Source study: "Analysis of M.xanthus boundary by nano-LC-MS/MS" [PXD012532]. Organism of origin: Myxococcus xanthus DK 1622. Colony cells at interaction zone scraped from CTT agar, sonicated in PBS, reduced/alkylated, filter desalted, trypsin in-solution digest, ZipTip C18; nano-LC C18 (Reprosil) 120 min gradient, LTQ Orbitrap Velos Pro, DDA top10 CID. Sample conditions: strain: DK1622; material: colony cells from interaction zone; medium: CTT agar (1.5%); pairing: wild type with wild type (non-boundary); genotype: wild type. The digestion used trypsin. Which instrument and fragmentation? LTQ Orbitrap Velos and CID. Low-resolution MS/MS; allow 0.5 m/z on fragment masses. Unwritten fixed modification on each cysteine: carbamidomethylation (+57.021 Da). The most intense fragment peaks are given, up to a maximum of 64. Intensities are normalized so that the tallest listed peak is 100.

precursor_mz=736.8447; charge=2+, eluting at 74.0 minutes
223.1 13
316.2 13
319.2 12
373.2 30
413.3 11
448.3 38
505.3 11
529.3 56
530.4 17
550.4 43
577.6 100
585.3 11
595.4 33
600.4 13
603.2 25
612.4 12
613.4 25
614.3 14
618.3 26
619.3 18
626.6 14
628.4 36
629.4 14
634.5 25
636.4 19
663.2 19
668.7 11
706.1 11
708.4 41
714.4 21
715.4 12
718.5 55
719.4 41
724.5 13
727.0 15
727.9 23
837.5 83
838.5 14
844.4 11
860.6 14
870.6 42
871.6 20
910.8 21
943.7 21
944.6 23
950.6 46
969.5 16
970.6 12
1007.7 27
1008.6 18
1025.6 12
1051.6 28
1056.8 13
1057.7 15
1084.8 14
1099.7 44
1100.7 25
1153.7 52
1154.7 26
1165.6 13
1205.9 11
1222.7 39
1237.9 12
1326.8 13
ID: SYGNTIELFGDEK (almost certain, 99%)
Elemental formula: C65H97N15O24
Calculated mass: 1471.6831 Da
Backbone bonds with an ion: 9 of 12
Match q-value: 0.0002
Organism: Myxococcus xanthus
Matched peaks:
mz,ion
373.2,y3-18
448.3,y4
505.3,b5-18
595.4,y5
618.3,b6-18
636.4,b6
708.4,y6
727.9,prec-18^2
837.5,y7
838.5,y7 M+1
860.6,b8-18
950.6,y8
1025.6,b9
1051.6,y9
1165.6,y10
1222.7,y11
1326.8,b12